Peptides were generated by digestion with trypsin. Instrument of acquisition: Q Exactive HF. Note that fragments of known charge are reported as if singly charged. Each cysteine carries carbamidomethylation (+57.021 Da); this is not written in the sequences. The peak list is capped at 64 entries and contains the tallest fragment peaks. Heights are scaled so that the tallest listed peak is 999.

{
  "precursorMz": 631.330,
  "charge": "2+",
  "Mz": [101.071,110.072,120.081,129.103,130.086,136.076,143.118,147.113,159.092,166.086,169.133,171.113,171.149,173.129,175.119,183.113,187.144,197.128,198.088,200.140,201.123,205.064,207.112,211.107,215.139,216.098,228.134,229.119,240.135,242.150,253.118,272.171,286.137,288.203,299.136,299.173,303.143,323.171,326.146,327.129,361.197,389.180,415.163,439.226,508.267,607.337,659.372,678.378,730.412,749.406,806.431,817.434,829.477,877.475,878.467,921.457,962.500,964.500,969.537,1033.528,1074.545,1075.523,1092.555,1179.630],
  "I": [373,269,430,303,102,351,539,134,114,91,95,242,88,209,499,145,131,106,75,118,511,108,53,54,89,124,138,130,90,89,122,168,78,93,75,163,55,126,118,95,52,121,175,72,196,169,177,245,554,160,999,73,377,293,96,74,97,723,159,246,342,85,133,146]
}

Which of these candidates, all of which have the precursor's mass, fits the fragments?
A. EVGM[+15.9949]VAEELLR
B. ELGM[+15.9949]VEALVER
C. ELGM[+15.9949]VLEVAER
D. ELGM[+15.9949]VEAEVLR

Option A. Matched b and y ions stand at 8 for A, 2 for B, 2 for C and 3 for D.

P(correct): 0.90
Labelled peaks:
175.119	y1+
201.123	a2+
211.107	b2-H2O+
229.119	b2+
286.137	b3+
288.203	y2+
415.163	b4-H2O+
508.267	y9-H2O++
659.372	y5+
730.412	y6+
829.477	y7+
969.537	y9-CH4SO+
1033.528	y9+